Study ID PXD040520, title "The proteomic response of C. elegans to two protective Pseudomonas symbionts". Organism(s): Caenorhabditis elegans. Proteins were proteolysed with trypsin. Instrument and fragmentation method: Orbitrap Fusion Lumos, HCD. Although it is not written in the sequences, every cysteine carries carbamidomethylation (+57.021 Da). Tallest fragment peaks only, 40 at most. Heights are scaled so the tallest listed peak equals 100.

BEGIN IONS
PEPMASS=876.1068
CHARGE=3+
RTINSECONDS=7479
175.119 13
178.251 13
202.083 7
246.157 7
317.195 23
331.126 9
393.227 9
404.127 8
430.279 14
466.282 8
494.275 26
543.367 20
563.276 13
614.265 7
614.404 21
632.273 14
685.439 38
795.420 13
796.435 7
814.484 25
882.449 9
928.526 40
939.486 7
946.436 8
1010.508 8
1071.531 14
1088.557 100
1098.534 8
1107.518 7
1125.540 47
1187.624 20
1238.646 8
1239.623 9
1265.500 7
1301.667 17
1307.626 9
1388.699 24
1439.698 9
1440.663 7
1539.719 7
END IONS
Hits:
1. LAAHTPGFSGADISNVCNEAALIAAR (confidence 99%)
Modified residues: only the fixed ones | Elemental formula: C112H180N34O37S | Explained intensity: 84% | Bonds covered: 19 of 25 | Source protein: AFG3-like protein spg-7 (spg-7, Q9N3T5) | Residues: 494-519 | Species: Caenorhabditis elegans
Explained peaks: y(1)+ at 175.119, internal-SN at 202.083, y(2)+ at 246.157, y(3)+ at 317.195, internal-SGAD at 331.126, b(4)+ at 393.227, internal-CNE at 404.127, y(4)+ at 430.279, a(5)+ at 466.282, b(5)+ at 494.275, y(5)+ at 543.367, b(12)++ at 563.276, y(6)+ at 614.404, y(7)+ at 685.439, b(8)+ at 795.420, y(8)+ at 814.484, b(9)+ at 882.449, y(9)+ at 928.526, b(11)+ at 1010.508, y(10)-NH3+ at 1071.531, y(10)+ at 1088.557, b(12)-H2O+ at 1107.518, b(12)+ at 1125.540, y(11)+ at 1187.624, y(12)+ at 1301.667, y(13)+ at 1388.699, b(15)+ at 1439.698